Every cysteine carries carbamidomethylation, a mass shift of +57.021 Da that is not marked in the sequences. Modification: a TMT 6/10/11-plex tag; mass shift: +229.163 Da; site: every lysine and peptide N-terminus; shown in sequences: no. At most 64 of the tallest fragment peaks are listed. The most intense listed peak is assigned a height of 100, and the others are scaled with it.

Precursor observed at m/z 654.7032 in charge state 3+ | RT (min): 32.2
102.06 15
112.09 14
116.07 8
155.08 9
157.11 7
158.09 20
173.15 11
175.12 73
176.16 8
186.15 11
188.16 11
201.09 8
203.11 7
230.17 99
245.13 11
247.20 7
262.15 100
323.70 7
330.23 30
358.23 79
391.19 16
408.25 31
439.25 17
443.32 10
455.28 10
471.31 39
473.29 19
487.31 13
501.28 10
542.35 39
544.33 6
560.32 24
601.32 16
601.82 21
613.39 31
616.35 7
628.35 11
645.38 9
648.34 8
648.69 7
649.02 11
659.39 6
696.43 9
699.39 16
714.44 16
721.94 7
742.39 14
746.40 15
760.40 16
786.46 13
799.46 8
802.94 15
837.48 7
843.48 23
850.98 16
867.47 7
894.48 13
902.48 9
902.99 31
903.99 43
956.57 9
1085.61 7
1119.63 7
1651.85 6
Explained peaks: 175.12 = y1+ +R | 262.15 = y2+ +S | 391.19 = y3+ +E | 439.25 = y5++ +KE | 1119.63 = y7+ +LE | 560.32 = y7++ | 746.40 = y11++ | 802.94 = y12++ +I | 358.23 = b1+ +Q | 471.31 = b2+ +I | 542.35 = b3+ +A | 613.39 = b4+ +A | 714.44 = b5+ +T | 843.48 = b6+ +E | 956.57 = b7+ +L | 1085.61 = b8+ +E | 721.94 = b9++ +K | 786.46 = b10++ +E | 850.98 = b11++ +E | 157.11 = y1-H2O+ | 158.09 = y1-NH3+ | 245.13 = y2-NH3+ | 696.43 = b5-H2O+ | 330.23 = a1+ | 443.32 = a2+ | 649.02 = prec-NH3+++ | 487.31 = int(EK) | 616.35 = int(EKE) | 102.06 = imm E | 112.09 = imm R-NH3 | 230.17 = whole tag
ID: QIAATELEKEESR (confident)
Modified residues: only the fixed ones; Matched intensity: 66%; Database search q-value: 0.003; From protein: Troponin I, fast skeletal muscle (Tnni2, P13412); Taxon: Mus musculus; Observed mass: 1961.088 Da; Specificity: one end was not made by the enzyme; Residues the ladder does not order: none

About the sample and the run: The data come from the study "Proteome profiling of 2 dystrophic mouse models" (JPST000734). This sample is of Mus musculus origin. Recorded for this sample: strain: C57BL/6 background; material: tibialis anterior muscle; health: mixed: healthy and Duchenne muscular dystrophy models; time: 80 weeks of age; multiplexed genotypes: wild type, mdx, mdx52 (3 mice each); fraction: IEF fraction 53. The digesting enzyme was trypsin. Peptides were fragmented with HCD and the spectra were recorded on Q Exactive.